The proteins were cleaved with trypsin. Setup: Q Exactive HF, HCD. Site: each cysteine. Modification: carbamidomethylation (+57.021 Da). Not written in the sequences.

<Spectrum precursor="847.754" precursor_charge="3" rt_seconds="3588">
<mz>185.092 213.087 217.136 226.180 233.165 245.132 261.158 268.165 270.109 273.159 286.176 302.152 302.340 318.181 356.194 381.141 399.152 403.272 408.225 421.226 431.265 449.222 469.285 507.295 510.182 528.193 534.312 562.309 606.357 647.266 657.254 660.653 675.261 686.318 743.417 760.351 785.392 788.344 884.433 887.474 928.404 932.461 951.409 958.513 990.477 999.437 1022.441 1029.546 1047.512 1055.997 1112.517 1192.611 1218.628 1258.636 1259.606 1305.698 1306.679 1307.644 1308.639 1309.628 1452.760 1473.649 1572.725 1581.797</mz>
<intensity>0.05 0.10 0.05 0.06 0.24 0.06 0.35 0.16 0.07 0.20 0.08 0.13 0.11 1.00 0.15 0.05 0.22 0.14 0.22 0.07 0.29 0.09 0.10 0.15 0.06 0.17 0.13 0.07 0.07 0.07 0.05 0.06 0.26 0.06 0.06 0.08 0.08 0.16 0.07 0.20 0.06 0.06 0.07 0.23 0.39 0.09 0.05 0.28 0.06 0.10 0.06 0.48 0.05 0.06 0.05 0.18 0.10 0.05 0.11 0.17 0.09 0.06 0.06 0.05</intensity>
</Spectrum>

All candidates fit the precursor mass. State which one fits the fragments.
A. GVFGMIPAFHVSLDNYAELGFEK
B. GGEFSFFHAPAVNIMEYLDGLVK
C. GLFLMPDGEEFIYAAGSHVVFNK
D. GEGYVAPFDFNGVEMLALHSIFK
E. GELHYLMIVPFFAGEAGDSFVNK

C, peptide GLFLMPDGEEFIYAAGSHVVFNK. Count of matched b and y ions: 0 for A, 0 for B, 18 for C, 0 for D and 2 for E.

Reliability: 99%
Labelled peaks: 261.158 = y2+ +NK; 408.225 = y3+ +F; 507.295 = y4+ +V; 606.357 = y5+ +V; 743.417 = y6+ +H; 887.474 = y8+ +GS; 958.513 = y9+ +A; 1029.546 = y10+ +A; 1192.611 = y11+ +Y; 1305.698 = y12+ +I; 1452.760 = y13+ +F; 1581.797 = y14+ +E; 884.433 = y16++ +GE; 990.477 = y18++ +PD; 1055.997 = y19++ +M; 318.181 = b3+ +GLF; 431.265 = b4+ +L; 562.309 = b5+ +M; 403.272 = a4+; 534.312 = a5+; 185.092 = int. PD-CO; 213.087 = int. PD; 217.136 = int. LM-CO; 245.132 = int. LM; 270.109 = int. PDG; 399.152 = int. PDGE; 528.193 = int. PDGEE; 675.261 = int. PDGEEF